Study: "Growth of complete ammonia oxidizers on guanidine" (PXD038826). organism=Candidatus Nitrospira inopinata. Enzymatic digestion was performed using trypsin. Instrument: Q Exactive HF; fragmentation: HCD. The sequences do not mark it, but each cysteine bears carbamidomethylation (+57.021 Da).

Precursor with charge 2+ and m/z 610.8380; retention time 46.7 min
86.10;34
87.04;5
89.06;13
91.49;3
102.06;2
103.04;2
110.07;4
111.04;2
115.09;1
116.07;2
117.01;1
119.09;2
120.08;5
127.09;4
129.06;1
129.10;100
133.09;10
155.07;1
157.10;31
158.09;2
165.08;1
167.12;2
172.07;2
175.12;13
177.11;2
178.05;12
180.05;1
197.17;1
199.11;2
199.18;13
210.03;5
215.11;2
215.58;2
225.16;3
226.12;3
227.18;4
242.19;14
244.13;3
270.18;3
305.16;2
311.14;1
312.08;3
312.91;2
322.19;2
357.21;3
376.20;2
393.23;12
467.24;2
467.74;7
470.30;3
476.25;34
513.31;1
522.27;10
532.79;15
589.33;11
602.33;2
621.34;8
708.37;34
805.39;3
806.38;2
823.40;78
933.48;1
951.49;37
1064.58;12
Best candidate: (carb)-ILKDSVEAFR
Conf.: probable, 85%
Cleavages seen: 9 of 9 | Residues whose order the peaks leave open: none
Peak annotations: 129.10: a1, 823.40: y7, 951.49: y8, 86.10: imm L/I, 476.25: y8^2, 708.37: y6, 157.10: b1, 532.79: y9^2, 242.19: a2, 175.12: y1, 1064.58: y9, 393.23: y3, 522.27: y4, 621.34: y5, 467.74: y8-NH3^2, 120.08: imm F, 357.21: int. LKD, 270.18: b2, 244.13: int. KD, 805.39: y7-H2O, 102.06: imm E, 467.24: y8-H2O^2, 322.19: y2, 305.16: y2-NH3, 602.33: parent-NH3^2, 158.09: y1-NH3, 376.20: y3-NH3, 933.48: y8-H2O, 513.31: b4